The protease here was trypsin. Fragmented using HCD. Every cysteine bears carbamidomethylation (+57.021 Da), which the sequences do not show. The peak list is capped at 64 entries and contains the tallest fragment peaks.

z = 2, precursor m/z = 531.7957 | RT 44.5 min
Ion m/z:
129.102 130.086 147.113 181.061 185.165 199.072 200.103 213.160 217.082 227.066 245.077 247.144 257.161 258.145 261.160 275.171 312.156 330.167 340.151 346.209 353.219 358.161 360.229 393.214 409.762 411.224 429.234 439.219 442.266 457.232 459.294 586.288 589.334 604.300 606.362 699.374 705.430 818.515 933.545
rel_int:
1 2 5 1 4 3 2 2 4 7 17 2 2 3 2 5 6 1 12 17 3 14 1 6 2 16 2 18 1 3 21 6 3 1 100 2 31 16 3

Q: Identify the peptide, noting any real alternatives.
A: {"EN[+0.9840]LVFLAQK": 0.99}

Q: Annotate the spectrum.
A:
  129.102 y1-H2O+
  130.086 y1-NH3+
  147.113 y1+
  185.165 LV-CO internal
  200.103 AQ internal
  213.160 LV internal
  217.082 a2+
  227.066 b2-H2O+
  245.077 b2+
  247.144 VF internal
  257.161 y2-H2O+
  258.145 y2-NH3+
  261.160 FL internal
  275.171 y2+
  330.167 a3+
  340.151 b3-H2O+
  346.209 y3+
  353.219 y6++
  358.161 b3+
  360.229 LVF internal
  409.762 y7++
  429.234 a4+
  439.219 b4-H2O+
  442.266 y4-NH3+
  457.232 b4+
  459.294 y4+
  586.288 b5-H2O+
  589.334 y5-NH3+
  604.300 b5+
  606.362 y5+
  699.374 b6-H2O+
  705.430 y6+
  818.515 y7+
  933.545 y8+

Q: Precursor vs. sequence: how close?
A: The calculated m/z equals 531.7951; accordingly, the error equals +1.1 ppm.

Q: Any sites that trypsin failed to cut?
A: No missed sites.

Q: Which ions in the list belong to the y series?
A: y1, y2, y3, y4, y5, y6, y7 and y8.

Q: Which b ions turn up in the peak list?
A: b2, b3, b4 and b5.